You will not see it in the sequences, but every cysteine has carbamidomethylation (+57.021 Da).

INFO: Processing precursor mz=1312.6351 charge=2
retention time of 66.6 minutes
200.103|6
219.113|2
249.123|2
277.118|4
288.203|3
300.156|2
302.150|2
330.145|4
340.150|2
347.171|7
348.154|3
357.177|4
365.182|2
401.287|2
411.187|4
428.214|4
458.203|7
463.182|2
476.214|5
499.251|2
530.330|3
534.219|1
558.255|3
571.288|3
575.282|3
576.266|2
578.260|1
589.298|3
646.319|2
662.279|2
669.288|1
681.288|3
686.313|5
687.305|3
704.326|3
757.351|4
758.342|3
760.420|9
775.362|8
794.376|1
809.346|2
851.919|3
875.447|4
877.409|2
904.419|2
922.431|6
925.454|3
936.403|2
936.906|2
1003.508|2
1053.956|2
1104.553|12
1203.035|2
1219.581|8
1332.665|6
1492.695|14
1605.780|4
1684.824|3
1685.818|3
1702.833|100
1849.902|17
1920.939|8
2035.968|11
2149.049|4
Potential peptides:
- EFAQLDAFPICLDTQDTEEIIR (99%)
Calculated mass: 2623.2476 Da
From protein: Malic enzyme (me, P72661)
Residues: 176-197
Order not shown by the fragments: E1-F2, T17-E18, I21-R22
Identified fragments: y2 at 288.203, y3 at 401.287, y4 at 530.330, y6 at 760.420, y7 at 875.447, y8 at 1003.508, y9 at 1104.553, y10 at 1219.581, y11 at 1332.665, y12 at 1492.695, y13 at 1605.780, y14 at 1702.833, y14^2 at 851.919, y15 at 1849.902, y15^2 at 925.454, y16 at 1920.939, y17 at 2035.968, y18 at 2149.049, b2 at 277.118, b3 at 348.154, b4 at 476.214, b5 at 589.298, b6 at 704.326, b7 at 775.362, b8 at 922.431, y14-H2O at 1684.824, y14-NH3 at 1685.818, b3-H2O at 330.145, b4-H2O at 458.203, b5-H2O at 571.288, b6-H2O at 686.313, b6-NH3 at 687.305, b7-H2O at 757.351, b7-NH3 at 758.342, b8-H2O at 904.419, a2 at 249.123, int(AQ) at 200.103, int(FA) at 219.113, int(LDA) at 300.156, int(FAQ) at 347.171, int(QLD) at 357.177, int(AQLD) at 428.214

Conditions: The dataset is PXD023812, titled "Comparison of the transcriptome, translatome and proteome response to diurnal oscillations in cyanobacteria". The sample analysed here came from Synechocystis sp. PCC 6803 substr. GT-I. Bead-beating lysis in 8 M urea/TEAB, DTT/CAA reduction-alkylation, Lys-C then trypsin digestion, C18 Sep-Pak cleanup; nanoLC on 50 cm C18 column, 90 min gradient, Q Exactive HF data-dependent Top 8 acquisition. Experimental condition: strain: PCC 6803 substrain GT-I; material: cells; medium: BG-11; setting: turbidostat photobioreactor, artificial day-night light regime, 7% CO2. Cleaved with trypsin. Fragmentation was carried out by HCD, with Q Exactive HF as the instrument.